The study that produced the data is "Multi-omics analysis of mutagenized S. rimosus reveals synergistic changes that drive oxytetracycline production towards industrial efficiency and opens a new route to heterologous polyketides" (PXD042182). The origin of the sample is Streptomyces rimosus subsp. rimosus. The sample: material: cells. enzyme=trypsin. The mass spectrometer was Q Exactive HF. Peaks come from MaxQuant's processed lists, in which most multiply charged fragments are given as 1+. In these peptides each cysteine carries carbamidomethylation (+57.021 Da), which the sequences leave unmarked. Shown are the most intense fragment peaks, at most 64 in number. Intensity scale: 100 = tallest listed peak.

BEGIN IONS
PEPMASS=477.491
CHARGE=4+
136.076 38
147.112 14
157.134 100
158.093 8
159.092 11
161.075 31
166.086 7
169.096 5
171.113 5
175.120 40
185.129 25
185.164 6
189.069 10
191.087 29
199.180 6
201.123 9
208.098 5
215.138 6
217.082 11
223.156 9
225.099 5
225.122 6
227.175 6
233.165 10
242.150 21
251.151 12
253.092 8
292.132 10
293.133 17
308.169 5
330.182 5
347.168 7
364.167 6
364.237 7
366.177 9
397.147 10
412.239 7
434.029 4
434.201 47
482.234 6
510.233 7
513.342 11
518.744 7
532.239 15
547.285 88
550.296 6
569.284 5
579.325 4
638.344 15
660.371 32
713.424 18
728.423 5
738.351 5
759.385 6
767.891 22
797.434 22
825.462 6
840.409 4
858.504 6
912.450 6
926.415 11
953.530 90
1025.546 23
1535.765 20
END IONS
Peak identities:
157.134: a2
547.285: y5
434.201: y4
175.120: y1
660.371: y6
161.075: GM-CO internal
185.129: b2
1025.546: y9
767.891: y14 2+
797.434: y7
242.150: b3
638.344: y11 2+
251.151: HL internal
397.147: GSDH internal
189.069: GM internal
366.177: DHL internal
223.156: HL-CO internal
201.123: LS internal
158.093: y1-NH3
253.092: DH internal
364.237: HLL internal
347.168: y3
199.180: LL-CO internal
227.175: LL internal
912.450: y8
171.113: IG internal
225.099: DH-CO internal
Best match: AIGMGSDHLLDHLLSGDR [confident, 99%]
Modifications: none
Calculated mass: 1905.9367 Da
Share of listed intensity explained: 57%
Backbone bonds with an ion: 12 of 17
Taxon: Streptomyces rimosus
Precursor neutral mass: 1905.935 Da